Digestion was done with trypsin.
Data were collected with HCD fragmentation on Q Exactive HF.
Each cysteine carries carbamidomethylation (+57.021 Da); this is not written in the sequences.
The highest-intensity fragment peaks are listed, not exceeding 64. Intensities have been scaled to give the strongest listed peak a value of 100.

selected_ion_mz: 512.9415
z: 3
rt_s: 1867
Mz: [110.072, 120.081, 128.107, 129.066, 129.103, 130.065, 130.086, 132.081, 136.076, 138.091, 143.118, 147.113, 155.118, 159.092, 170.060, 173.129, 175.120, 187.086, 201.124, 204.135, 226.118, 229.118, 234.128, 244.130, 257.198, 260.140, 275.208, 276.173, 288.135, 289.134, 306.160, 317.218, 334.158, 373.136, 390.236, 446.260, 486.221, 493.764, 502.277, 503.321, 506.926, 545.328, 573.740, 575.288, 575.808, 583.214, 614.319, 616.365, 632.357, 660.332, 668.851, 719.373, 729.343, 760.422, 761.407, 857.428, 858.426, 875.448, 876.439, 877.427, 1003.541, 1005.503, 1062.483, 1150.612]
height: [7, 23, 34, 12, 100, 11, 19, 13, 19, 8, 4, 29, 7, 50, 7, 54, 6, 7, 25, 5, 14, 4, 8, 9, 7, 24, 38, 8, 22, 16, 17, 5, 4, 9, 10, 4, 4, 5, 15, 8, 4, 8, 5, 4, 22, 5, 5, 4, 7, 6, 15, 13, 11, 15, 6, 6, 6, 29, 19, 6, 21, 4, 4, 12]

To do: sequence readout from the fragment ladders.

Precursor neutral mass is 1535.803 Da (m/z 512.9415, charge state 3+).

y ions in order from the C-terminus, measured from water plus a proton (19.018):
y1 147.113: +128.095 = K
y2 275.208: +128.095 = K
y3 390.236: +115.028 = D
y4 503.321: +113.085 = L/I
y5 632.357: +129.036 = E
y 760.422: +128.065 = possibly Q, or A + G
y 875.448: +115.026 = D
y 1003.541: +128.093 = K
y 1150.612: +147.071 = F
Interval from the last y ion to the full peptide (MH+): 386.20 = an open gap

From these steps alone: <gap 386.20>FKD<gap 128.065>ELDKK. Read L as L or I.

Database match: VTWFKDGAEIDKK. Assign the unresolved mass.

386.20 Da is VTW, whose residues add up to 386.195.
128.065 Da is GA, whose residues add up to 128.059.
Its calculated mass is 1535.798 Da, and the precursor gives 1535.803.

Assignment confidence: confident
Peak labels:
m/z 147.113: y1
m/z 275.208: y2
m/z 390.236: y3
m/z 503.321: y4
m/z 632.357: y5
m/z 760.422: y7
m/z 875.448: y8
m/z 1003.541: y9
m/z 502.277: y9²⁺
m/z 1150.612: y10
m/z 575.808: y10²⁺
m/z 668.851: y11²⁺
m/z 719.373: y12²⁺
m/z 201.124: b2
m/z 129.103: y1-H2O
m/z 130.086: y1-NH3
m/z 257.198: y2-H2O
m/z 858.426: y8-NH3
m/z 493.764: y9-NH3²⁺
m/z 660.332: y11-NH3²⁺
m/z 173.129: a2
m/z 129.066: GA internal
m/z 229.118: ID internal
m/z 244.130: KD internal
m/z 260.140: TW-CO internal
m/z 276.173: FK internal
m/z 288.135: TW internal
m/z 306.160: WF-CO internal
m/z 334.158: WF internal
m/z 373.136: DGAE internal
m/z 120.081: imm F
m/z 159.092: imm W